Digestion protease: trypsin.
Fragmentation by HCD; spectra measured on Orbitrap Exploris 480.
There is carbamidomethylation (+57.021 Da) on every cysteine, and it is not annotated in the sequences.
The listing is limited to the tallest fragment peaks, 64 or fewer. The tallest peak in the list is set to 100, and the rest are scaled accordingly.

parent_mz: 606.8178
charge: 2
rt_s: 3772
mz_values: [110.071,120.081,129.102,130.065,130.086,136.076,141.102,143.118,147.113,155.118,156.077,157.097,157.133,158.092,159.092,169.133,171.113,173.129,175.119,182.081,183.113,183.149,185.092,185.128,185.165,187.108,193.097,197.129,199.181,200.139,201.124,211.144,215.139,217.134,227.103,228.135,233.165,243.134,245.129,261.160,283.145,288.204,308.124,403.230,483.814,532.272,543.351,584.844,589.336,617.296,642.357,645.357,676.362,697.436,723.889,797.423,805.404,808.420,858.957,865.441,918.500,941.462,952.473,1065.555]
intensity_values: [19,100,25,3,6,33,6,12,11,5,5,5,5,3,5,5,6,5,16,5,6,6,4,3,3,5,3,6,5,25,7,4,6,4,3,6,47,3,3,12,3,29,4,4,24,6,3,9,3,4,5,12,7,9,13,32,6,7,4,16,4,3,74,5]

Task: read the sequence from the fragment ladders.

Neutral mass 1211.621 Da (precursor m/z 606.8178, 2+).

y ladder, read from the C-terminal end, beginning with water plus a proton (19.018):
y1 175.119: +156.101 = R
y2 288.204: +113.085 = L/I
y3 403.230: +115.026 = D
y4 532.272: +129.042 = E
y5 645.357: +113.085 = L/I
y6 808.420: +163.063 = Y
y7 865.441: +57.021 = G
y8 952.473: +87.032 = S
y9 1065.555: +113.082 = L/I
From the last y ion to the intact peptide (MH+): 147.07 = F

The peptide in the match is FLSGYIEDLR, at 1211.619 Da by calculation. Telling L from I takes more than these masses.

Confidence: almost certain, 99%
Fragment matches: 120.08 (F immonium); 136.08 (Y immonium); 158.09 (y1-NH3); 173.13 (int. LS-CO); 175.12 (y1); 183.11 (int. LS-H2O); 201.12 (int. LS); 215.14 (int. IE-CO); 233.17 (a2); 243.13 (int. IE); 261.16 (b2); 288.20 (y2); 308.12 (int. SGY); 403.23 (y3); 532.27 (y4); 645.36 (y5); 808.42 (y6); 865.44 (y7); 952.47 (y8); 1065.56 (y9)